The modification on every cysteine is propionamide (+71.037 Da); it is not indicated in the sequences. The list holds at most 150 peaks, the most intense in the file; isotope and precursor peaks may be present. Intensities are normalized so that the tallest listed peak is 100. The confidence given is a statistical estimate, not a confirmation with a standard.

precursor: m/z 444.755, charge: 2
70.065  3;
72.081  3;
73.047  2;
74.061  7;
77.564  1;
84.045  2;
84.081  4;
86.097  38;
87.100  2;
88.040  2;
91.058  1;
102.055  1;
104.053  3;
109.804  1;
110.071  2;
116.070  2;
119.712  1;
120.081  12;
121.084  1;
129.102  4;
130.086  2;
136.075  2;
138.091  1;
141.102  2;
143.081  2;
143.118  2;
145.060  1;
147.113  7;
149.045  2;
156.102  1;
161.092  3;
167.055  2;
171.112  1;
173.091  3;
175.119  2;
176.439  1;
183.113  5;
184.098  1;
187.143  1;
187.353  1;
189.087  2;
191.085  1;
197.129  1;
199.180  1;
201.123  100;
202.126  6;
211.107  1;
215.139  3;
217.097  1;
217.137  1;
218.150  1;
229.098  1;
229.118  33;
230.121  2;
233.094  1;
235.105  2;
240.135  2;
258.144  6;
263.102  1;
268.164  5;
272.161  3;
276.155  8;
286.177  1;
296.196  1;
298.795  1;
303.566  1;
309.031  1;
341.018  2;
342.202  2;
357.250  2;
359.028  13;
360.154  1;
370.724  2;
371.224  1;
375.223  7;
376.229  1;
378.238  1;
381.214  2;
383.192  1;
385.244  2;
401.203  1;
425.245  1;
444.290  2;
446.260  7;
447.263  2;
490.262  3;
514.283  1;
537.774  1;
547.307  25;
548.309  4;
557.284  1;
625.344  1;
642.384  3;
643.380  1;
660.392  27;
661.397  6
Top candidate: DLLTAVEK
Posterior probability: 95%
Other possibilities: -
PTMs: none
Formula: C39H69N9O14
Theoretical neutral mass: 887.4964 Da
Cleavages seen: 5 of 7
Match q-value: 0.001
Source protein: Kynurenine 3-monooxygenase (KMO, A0A3Q1M294)
Position in protein: 117-124
Species: Bos taurus
Precursor neutral mass: 887.495 Da
Residues whose order the peaks leave open: D1-L2, T4-A5
Fragment assignments:
imm V: 72.081
imm T: 74.061
imm E-H2O: 84.045
imm K-NH3: 84.081
imm L/I: 86.097
imm L/I 13C: 87.100
a1: 88.040
imm E: 102.055
y1-H2O: 129.102
y1-NH3: 130.086
internal AV-CO: 143.118
y1: 147.113
internal AV: 171.112
internal TA: 173.091
internal LT-CO: 187.143
internal LT-H2O: 197.129
a2: 201.123
a2 13C: 202.126
b2-H2O: 211.107
internal LT: 215.139
b2: 229.118
b2 13C: 230.121
y2-H2O: 258.144
internal LTA-H2O: 268.164
internal TAV: 272.161
y2: 276.155
internal LTA: 286.177
b3: 342.202
y3: 375.223
y3 13C: 376.229
y7-H2O++: 378.238
internal LTAV: 385.244
internal TAVE: 401.203
b5: 514.283
y5: 547.307
y5 13C: 548.309
y6-H2O: 642.384
y6: 660.392
y6 13C: 661.397

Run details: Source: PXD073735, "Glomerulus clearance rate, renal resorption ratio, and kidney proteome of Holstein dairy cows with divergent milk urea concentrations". Biological source: Bos taurus. Conditions of this sample: strain: German Holstein; material: kidney cortex and medulla; medium: total mixed ration, 15% crude protein. Proteins were digested with trypsin. The instrument used was Q Exactive HF.